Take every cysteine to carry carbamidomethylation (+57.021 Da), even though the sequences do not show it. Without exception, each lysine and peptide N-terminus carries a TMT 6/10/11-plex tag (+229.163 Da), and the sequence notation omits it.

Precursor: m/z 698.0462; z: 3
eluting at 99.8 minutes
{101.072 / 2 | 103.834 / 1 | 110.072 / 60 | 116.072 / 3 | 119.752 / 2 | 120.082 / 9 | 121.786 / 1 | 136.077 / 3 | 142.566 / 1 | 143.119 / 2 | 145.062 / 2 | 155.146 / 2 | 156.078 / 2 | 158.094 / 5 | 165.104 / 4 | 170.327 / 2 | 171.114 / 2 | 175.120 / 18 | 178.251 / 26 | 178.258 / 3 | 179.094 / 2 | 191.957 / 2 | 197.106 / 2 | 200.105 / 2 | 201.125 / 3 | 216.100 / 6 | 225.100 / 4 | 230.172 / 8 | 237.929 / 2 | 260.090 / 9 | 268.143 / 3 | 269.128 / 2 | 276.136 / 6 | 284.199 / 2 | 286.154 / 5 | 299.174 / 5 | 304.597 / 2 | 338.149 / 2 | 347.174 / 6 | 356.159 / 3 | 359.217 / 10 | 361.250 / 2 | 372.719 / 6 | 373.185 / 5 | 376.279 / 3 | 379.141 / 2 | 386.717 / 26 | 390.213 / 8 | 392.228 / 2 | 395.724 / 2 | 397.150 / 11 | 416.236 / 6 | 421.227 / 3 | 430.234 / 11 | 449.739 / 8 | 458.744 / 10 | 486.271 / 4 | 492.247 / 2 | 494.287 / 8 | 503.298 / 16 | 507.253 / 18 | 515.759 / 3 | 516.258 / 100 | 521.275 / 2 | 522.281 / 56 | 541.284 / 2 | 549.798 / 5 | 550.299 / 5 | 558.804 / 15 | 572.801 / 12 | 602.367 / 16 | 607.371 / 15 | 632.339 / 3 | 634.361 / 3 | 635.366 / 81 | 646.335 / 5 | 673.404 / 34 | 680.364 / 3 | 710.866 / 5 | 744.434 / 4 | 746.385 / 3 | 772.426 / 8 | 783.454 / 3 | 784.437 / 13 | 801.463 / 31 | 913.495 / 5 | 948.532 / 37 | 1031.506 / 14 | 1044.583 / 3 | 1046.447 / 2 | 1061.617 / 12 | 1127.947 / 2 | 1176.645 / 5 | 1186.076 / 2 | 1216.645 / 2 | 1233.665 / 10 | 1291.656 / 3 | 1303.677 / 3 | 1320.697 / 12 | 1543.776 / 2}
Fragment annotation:
101.072: Imm-Q
110.072: Imm-H
120.082: Imm-F
136.077: Imm-Y
143.119: int(AV-CO)
145.062: int(SG)
158.094: y1-NH3
171.114: int(AV)
175.120: y1
197.106: int(HS-CO)
200.105: int(QA)
201.125: int(LS)
216.100: int(SQ)
225.100: int(HS)
230.172: cleaved tag
260.090: int(SGD)
276.136: int(FQ)
284.199: int(AVL)
286.154: y2-NH3
299.174: int(QAV)
347.174: int(FQA)
359.217: b1
373.185: y3-NH3
386.717: b4++
390.213: y3
392.228: y7-H2O++
397.150: int(HSGD)
421.227: b5-H2O++
430.234: b5++
449.739: b6-H2O++
458.744: b6++
486.271: y4-NH3
494.287: a2
503.298: y4
507.253: b7-H2O++
516.258: b7++
522.281: b2
572.801: b8++
602.367: y5
607.371: a3
635.366: b3
646.335: b9++
673.404: y6
744.434: a4
772.426: b4
783.454: y7-H2O
784.437: y7-NH3
801.463: y7
948.532: y8
1031.506: b7
1044.583: y9-NH3
1061.617: y9
1176.645: y10
1216.645: y11-NH3
1233.665: y11
1291.656: b9
1303.677: y12-NH3
1320.697: y12
Matches:
  EYIHSGDIFQAVLSQR	99%
Calculated monoisotopic mass: 2091.0952 Da
Mass error: +10.3 ppm
Explained intensity: 84%
Backbone bonds with an ion: 14 of 15
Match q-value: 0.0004
From protein: Anthranilate synthase (Dhaf_4375, B8FVH8)
Protein positions: 225-240
Species: Desulfitobacterium hafniense
Stretches of unproven order: S14-Q15

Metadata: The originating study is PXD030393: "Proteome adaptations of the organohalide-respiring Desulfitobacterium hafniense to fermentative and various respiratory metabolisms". organism=Desulfitobacterium hafniense DCB-2. Sample details: strain: DCB-2; material: cells; extract: OFF-Gel peptide fraction; fraction: 04. For digestion, trypsin was used. Instrument: Orbitrap Fusion Lumos (fragmentation by HCD).